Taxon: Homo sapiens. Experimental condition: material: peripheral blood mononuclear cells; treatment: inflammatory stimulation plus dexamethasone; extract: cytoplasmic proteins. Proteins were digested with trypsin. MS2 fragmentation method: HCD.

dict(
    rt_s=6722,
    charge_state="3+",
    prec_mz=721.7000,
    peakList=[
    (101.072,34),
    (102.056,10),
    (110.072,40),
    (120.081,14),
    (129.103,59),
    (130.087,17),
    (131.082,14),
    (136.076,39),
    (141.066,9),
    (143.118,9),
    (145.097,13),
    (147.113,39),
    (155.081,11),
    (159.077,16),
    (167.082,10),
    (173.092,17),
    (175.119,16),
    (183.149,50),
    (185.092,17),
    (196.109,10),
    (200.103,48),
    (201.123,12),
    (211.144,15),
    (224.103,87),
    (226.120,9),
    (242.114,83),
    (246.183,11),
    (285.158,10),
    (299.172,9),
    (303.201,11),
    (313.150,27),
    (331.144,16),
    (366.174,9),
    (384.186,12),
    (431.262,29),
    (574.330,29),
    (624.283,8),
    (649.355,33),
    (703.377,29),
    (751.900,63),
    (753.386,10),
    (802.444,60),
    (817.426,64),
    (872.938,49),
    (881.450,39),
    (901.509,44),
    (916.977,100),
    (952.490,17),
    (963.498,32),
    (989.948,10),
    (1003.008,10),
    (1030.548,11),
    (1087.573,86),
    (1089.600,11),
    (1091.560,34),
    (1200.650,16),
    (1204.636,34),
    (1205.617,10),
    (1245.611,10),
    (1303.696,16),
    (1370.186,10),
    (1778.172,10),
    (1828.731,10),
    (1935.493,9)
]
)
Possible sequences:
  GTTAAQMAQVLQFNRDQGVK	90%
Formula: C91H151N29O30S; Theoretical neutral mass: 2162.0902 Da; Matched intensity: 56%; Source protein: Serpin B10 (SERPINB10, P48595); Position in protein: 48-67; Observed mass: 2162.078 Da; Order taken from the database: G1-T2, A8-Q9, F13-D16
Explained peaks:
* 916.977 = y16^2
* 242.114 = b3-H2O
* 817.426 = y14^2
* 751.900 = y13^2
* 129.103 = y1-H2O
* 872.938 = y15-NH3^2
* 200.103 = int. AQ
* 881.450 = y15^2
* 147.113 = y1
* 1204.636 = y10
* 1091.560 = y9
* 101.072 = imm. Q
* 963.498 = y8
* 431.262 = y4
* 313.150 = b4-H2O
* 952.490 = y17^2
* 173.092 = int. TA
* 130.087 = y1-NH3
* 1303.696 = y11
* 159.077 = b2
* 331.144 = int. AQM
* 120.081 = imm. F
* 131.082 = a2
* 145.097 = int. TA-CO
* 384.186 = b5-H2O
* 246.183 = y2
* 303.201 = y3
* 155.081 = int. TA-H2O
* 1003.008 = y18^2
* 285.158 = int. QGV
* 299.172 = int. AQV
* 141.066 = b2-H2O